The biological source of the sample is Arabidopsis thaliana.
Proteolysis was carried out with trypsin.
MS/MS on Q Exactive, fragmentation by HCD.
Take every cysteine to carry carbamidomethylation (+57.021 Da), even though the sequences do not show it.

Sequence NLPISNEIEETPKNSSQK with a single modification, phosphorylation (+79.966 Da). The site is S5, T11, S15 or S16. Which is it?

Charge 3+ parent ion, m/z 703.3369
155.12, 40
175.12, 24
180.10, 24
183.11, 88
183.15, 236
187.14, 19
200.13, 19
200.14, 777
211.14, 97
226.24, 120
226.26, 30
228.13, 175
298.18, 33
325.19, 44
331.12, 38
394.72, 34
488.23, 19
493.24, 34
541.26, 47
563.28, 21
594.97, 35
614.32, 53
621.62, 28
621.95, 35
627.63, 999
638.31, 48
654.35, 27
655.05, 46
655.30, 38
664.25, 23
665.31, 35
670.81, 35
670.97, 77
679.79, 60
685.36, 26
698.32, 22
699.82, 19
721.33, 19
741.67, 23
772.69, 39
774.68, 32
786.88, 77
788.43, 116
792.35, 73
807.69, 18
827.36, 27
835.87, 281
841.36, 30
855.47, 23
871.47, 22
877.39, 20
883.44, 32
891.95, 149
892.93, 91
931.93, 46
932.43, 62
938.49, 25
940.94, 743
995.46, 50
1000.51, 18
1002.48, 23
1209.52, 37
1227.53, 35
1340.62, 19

Assigned site T11: NLPISNEIEET[Phospho]PKNSSQK. Looking at y7++ at 394.72, y5 at 563.28 and y7 at 788.43, the match is with T11, not with S15. With the modification on T11 there is a fit to y7++ at 394.72, y5 at 563.28 and y7 at 788.43; with it on S16 there is not. Compatible with y11++ at 670.81, y13++ at 792.35 and y10 at 1227.53: T11. Not compatible: S5.

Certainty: high
Fragment annotation: {"internal LP-CO": 183.15, "a2": 200.14, "internal LP": 211.14, "b2": 228.13, "internal PIS": 298.18, "b3": 325.19, "internal SNE": 331.12, "y7++": 394.72, "internal PISNE": 541.26, "y5": 563.28, "y16+++": 627.63, "internal PISNEI": 654.35, "y11++": 670.81, "y14-H3PO4++": 786.88, "y7": 788.43, "y13++": 792.35, "y14-NH3++": 827.36, "y14++": 835.87, "y8-H3PO4": 871.47, "y16-H3PO4++": 891.95, "y16-H2O++": 931.93, "y16-NH3++": 932.43, "y16++": 940.94, "y9-H3PO4": 1000.51, "y10-H2O": 1209.52, "y10": 1227.53, "y11": 1340.62}